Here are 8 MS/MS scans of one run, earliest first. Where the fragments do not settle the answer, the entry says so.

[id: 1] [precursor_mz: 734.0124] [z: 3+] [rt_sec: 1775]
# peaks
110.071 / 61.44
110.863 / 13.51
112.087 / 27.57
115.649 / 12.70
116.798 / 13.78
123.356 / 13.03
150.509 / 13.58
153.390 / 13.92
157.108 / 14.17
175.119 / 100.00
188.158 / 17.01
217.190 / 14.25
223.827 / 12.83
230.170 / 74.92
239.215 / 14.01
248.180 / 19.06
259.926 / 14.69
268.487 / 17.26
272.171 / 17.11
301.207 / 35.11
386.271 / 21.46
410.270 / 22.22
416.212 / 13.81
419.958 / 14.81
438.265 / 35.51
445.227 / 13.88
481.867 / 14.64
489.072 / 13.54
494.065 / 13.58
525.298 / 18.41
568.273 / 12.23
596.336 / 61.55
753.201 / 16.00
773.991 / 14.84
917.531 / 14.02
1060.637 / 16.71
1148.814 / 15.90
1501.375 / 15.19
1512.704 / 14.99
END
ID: [+229.1629]-AHSAPS[+79.9663]SGTSSRPGS[+79.9663]IRR
Confidence: unlikely
Could also be: [+229.1629]-AHSAPS[+79.9663]SGTSS[+79.9663]RPGSIRR [unlikely]; [+229.1629]-AHSAPSS[+79.9663]GTSSRPGS[+79.9663]IRR [unlikely]; [+229.1629]-AHSAPS[+79.9663]SGTS[+79.9663]SRPGSIRR [unlikely]
The fragments leave the site open.
Fragment assignments (top candidate): y1 (175.119), b1 (301.207), b2 (438.265), b3 (525.298), b4 (596.336), y1-H2O (157.108), a2 (410.270), H immonium (110.071), R-NH3 immonium (112.087), cleaved tag (230.170)

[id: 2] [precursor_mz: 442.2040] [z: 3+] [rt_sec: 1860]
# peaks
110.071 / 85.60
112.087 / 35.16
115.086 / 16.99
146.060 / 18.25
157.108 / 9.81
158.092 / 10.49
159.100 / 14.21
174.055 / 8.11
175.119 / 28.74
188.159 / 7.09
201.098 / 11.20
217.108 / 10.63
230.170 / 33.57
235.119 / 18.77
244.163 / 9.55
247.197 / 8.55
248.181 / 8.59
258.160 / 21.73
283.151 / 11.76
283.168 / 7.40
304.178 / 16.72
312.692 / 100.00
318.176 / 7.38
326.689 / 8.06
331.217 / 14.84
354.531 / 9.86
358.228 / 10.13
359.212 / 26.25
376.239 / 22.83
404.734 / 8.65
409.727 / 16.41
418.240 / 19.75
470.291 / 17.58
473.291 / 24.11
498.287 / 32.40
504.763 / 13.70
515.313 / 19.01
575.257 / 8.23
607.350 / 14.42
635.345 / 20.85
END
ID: unassigned

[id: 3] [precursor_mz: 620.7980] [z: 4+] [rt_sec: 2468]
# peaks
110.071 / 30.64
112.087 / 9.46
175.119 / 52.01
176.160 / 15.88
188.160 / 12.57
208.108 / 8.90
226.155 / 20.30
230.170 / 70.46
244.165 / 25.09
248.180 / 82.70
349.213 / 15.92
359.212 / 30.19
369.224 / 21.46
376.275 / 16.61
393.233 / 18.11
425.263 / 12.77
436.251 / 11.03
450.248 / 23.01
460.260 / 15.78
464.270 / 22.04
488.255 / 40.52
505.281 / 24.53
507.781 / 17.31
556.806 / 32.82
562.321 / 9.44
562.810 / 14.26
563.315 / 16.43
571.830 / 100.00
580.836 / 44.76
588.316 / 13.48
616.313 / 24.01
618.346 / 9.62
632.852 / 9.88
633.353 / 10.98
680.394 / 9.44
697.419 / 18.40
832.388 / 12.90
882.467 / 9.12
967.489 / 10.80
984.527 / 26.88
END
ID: none found

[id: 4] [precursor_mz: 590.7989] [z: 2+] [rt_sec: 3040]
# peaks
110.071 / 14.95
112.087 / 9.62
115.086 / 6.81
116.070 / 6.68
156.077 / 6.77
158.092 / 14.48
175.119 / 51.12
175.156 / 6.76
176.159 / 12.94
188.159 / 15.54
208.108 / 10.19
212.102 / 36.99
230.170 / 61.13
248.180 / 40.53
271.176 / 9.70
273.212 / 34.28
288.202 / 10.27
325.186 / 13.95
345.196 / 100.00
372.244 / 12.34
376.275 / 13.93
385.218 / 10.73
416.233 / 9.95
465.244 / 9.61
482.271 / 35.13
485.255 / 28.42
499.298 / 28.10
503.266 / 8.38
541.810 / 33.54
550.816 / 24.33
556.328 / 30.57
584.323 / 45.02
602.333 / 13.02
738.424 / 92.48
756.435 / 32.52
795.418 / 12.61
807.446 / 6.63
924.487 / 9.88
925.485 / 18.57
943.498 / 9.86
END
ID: unidentified

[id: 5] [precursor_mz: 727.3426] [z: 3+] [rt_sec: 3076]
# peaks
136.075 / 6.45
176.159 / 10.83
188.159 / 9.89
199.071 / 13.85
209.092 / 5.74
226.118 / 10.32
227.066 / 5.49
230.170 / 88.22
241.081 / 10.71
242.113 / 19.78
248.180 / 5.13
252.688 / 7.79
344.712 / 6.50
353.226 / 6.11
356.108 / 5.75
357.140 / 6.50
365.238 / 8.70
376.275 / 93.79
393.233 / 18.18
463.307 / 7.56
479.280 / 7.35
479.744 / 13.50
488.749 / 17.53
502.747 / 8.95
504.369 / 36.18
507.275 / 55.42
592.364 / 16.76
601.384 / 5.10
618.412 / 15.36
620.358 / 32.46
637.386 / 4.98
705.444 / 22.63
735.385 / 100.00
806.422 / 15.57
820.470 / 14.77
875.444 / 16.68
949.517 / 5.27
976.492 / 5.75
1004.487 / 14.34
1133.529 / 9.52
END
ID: unidentified

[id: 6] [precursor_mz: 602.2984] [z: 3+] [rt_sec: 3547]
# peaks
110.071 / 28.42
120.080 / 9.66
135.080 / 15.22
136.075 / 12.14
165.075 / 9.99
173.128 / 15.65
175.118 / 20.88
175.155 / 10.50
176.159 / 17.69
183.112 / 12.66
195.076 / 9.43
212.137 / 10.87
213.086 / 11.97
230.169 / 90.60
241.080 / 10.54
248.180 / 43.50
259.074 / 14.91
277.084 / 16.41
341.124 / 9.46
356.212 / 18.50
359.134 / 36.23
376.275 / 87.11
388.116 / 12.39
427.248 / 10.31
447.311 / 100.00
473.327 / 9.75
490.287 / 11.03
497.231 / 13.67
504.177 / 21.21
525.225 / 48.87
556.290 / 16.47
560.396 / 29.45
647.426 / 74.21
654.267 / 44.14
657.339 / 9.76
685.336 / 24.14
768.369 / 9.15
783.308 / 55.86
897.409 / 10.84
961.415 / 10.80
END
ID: not identified

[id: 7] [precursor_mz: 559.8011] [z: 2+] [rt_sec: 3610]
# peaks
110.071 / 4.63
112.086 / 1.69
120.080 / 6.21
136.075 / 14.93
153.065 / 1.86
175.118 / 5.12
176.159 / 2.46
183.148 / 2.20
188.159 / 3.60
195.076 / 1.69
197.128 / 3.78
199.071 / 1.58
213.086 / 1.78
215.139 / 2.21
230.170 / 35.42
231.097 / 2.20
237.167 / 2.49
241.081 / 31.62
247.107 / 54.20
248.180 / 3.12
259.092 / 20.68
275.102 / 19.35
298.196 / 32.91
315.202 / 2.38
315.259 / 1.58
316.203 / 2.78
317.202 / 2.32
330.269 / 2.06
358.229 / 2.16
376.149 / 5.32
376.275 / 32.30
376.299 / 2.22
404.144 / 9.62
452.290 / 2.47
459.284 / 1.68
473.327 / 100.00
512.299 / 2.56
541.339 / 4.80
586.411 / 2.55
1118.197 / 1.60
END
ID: [+42.0106]-MTEEPIK[+229.1629]
Confidence: unlikely
Could also be: [+42.0106]-MTEEIPK[+229.1629] [unlikely]
Two adjacent residues could be the other way round.
Fragment assignments (top candidate): y1 (376.275), y3 (586.411), y4^2 (358.229), b2 (275.102), b3 (404.144), a2 (247.107), a3 (376.149), cleaved tag (230.170)

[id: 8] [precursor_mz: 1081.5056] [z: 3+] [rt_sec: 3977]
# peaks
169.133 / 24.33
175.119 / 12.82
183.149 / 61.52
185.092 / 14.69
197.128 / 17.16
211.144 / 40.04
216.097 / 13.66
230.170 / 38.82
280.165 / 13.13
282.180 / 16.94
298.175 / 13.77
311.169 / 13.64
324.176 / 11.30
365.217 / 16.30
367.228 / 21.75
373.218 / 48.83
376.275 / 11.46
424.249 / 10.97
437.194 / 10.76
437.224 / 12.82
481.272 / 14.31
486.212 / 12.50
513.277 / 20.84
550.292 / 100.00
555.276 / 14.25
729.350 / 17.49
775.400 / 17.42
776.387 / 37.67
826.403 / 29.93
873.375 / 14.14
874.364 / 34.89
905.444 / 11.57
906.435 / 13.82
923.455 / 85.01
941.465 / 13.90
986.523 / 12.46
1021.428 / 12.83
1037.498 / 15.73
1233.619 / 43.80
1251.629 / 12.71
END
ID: no confident match

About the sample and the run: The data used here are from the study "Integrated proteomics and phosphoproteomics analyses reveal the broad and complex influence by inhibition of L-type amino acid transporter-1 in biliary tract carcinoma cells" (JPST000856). Sampled organism(s): Homo sapiens. Conditions of this sample: strain: KKU-100; material: biliary tract cancer cells; extract: IMAC phosphopeptide enrichment. The proteins were cleaved with trypsin. Instrument: Q Exactive.